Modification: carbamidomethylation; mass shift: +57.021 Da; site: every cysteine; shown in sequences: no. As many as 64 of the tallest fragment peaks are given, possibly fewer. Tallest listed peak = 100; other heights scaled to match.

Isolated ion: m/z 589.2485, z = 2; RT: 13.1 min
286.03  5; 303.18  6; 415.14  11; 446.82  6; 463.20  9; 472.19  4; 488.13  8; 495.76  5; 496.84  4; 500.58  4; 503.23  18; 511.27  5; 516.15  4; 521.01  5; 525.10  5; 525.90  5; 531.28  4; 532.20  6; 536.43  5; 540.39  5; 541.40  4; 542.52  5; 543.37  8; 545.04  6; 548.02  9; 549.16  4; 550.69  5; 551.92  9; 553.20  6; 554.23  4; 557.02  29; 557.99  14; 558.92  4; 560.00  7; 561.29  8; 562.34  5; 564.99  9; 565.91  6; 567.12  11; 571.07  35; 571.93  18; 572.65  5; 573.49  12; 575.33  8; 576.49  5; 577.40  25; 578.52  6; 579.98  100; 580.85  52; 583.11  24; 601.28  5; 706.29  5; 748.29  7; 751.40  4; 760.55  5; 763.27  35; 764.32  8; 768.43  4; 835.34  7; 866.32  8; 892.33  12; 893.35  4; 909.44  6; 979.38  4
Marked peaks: 579.98 -> p-H2O++; 763.27 -> y7; 577.40 -> y5; 503.23 -> y9++; 892.33 -> y8; 415.14 -> b4; 463.20 -> y4; 551.92 -> y10-H2O++; 764.32 -> y7 M+1; 303.18 -> y3; 578.52 -> y5 M+1; 601.28 -> b6; 706.29 -> y6; 893.35 -> y8 M+1; 472.19 -> b5
Candidate: GDIEGENCGAR
Certainty: firm
Mods: only the fixed ones | Chemical formula: C44H72N16O20S | Calculated mass: 1176.4830 Da | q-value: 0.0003 | Measured neutral mass: 1176.482 Da | Specificity: one end was not made by the enzyme | Order not fixed by the main ion series: G1-D2, G9-R11

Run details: Experimental condition: run type: standard; material: synthetic tryptic peptide pool. Mass spectrometer: Orbitrap Fusion ETD. Fragmentation method: CID. MS2 resolution: low (0.5 m/z tolerance). No biological sample was used; the peptides were synthesised.